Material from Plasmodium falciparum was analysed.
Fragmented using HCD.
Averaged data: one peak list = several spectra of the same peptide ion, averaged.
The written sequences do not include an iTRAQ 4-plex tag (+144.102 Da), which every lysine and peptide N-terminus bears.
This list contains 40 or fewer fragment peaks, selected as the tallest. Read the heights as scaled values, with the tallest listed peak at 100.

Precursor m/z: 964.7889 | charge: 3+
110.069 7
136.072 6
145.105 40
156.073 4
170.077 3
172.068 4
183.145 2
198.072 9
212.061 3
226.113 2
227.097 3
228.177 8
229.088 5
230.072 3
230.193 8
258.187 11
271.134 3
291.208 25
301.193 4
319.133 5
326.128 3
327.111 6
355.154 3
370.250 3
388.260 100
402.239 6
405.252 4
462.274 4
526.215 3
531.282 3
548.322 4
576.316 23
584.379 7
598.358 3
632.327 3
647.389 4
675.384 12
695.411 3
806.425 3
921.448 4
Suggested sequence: IFGNVMDDS[+79.9663]DNNMTEKEPVPK
P(correct): 0.70
Competing matches: IFGNVMDDSDNNMT[+79.9663]EKEPVPK (confidence 0.30)
Peak assignments (best match):
110.069 7 ?
136.072 6 ?
145.105 40 whole tag
156.073 4 ?
170.077 3 ?
172.068 4 int GN
183.145 2 ?
198.072 9 ?
212.061 3 ?
226.113 2 ?
227.097 3 int EP
228.177 8 ?
229.088 5 int NN
230.072 3 int DN
230.193 8 a1
258.187 11 b1
271.134 3 int GNV
291.208 25 y1
301.193 4 ?
319.133 5 int FGN
326.128 3 ?
327.111 6 ?
355.154 3 ?
370.250 3 y2-H2O
388.260 100 y2
402.239 6 int EK
405.252 4 b2
462.274 4 b3
526.215 3 ?
531.282 3 int EKE
548.322 4 a4
576.316 23 b4
584.379 7 y4
598.358 3 int KEPV
632.327 3 int TEKE
647.389 4 a5
675.384 12 b5
695.411 3 y5-H2O
806.425 3 b6
921.448 4 b7